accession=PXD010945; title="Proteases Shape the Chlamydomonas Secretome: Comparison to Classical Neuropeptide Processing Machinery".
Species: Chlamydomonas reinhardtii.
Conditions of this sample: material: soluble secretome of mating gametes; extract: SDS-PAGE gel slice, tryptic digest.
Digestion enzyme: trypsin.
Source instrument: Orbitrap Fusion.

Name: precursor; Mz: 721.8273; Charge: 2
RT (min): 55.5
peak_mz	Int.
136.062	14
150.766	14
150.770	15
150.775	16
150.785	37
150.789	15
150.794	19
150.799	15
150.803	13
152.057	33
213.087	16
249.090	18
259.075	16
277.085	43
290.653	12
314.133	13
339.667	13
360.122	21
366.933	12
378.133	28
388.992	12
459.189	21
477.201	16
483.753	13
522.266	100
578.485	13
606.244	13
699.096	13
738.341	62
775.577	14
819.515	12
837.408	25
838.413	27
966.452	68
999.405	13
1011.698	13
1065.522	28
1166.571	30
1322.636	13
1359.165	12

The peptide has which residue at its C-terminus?
It is arginine (R).

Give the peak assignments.
522.266 (y4+); 738.341 (y6+ +TD); 837.408 (y7+ +V); 966.452 (y8+ +E); 1065.522 (y9+ +V); 1166.571 (y10+ +T); 277.085 (b2+ +M(ox)E); 378.133 (b3+ +T); 477.201 (b4+ +V); 606.244 (b5+ +E); 213.087 (b2-CH4SO+); 259.075 (b2-H2O+); 314.133 (b3-CH4SO+); 360.122 (b3-H2O+); 459.189 (b4-H2O+); 249.090 (a2+); 838.413 (y7+ iso1)

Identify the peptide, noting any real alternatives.
  M(ox)ETVEVTDPYSR (99%)

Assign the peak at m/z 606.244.
The peak at m/z 606.244 belongs to b5+, i.e. the first 5 residues (METVE), charge 1+.

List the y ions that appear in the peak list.
y4, y6, y7, y8, y9 and y10.

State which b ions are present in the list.
b2, b3, b4 and b5.

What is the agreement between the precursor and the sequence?
Expected m/z 721.8270; deviation +0.4 ppm.